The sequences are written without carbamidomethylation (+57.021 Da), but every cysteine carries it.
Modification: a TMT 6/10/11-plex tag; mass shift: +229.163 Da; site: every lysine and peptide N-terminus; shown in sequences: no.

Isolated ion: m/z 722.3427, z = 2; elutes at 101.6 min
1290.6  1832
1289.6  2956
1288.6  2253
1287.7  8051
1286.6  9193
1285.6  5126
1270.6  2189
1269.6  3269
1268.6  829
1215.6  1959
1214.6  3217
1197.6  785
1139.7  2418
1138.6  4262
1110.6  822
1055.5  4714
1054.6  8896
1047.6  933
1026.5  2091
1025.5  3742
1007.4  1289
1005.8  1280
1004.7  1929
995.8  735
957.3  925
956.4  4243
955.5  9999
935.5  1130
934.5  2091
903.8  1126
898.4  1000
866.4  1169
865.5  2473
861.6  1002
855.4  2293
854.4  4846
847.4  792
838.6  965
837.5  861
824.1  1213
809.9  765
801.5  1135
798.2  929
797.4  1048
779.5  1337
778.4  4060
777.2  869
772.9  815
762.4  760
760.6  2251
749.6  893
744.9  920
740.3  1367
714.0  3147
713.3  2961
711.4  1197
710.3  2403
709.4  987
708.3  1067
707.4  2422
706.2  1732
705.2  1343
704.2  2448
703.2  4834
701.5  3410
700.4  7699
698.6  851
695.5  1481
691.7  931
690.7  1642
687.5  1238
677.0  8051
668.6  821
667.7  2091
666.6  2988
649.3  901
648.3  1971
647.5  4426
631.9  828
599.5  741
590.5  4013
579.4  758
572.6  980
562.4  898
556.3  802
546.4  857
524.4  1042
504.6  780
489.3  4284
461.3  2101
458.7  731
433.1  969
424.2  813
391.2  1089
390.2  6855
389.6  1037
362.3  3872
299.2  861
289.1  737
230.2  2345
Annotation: {"579.4": "y4+", "797.4": "y6+", "854.4": "y7+", "955.5": "y8+", "1054.6": "y9+", "390.2": "b1+", "489.3": "b2+", "590.5": "b3+", "647.5": "b4+", "778.4": "b5+", "865.5": "b6+", "1025.5": "b7+", "1138.6": "b8+", "1269.6": "b9+", "289.1": "y2-NH3+", "847.4": "b6-H2O+", "362.3": "a1+", "461.3": "a2+", "562.4": "a3+", "1110.6": "a8+", "713.3": "parent-H2O++", "391.2": "b1+ M+1", "779.5": "b5+ M+1", "855.4": "y7+ M+1", "866.4": "b6+ M+1", "956.4": "y8+ M+1", "1026.5": "b7+ M+1", "1055.5": "y9+ M+1", "1139.7": "b8+ M+1", "1270.6": "b9+ M+1"}
Possible peptides:
#1 CVTGMSCLMR, probability 0.99
Modifications: only the fixed ones
Matched intensity: 42%
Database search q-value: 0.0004
Organism: Homo sapiens

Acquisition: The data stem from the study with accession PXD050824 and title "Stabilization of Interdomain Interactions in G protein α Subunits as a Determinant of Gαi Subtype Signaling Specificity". Sampled organism(s): Homo sapiens. The digestion used trypsin. These are CID spectra acquired on Orbitrap Fusion. Fragment masses are of low resolution, good to about 0.5 m/z.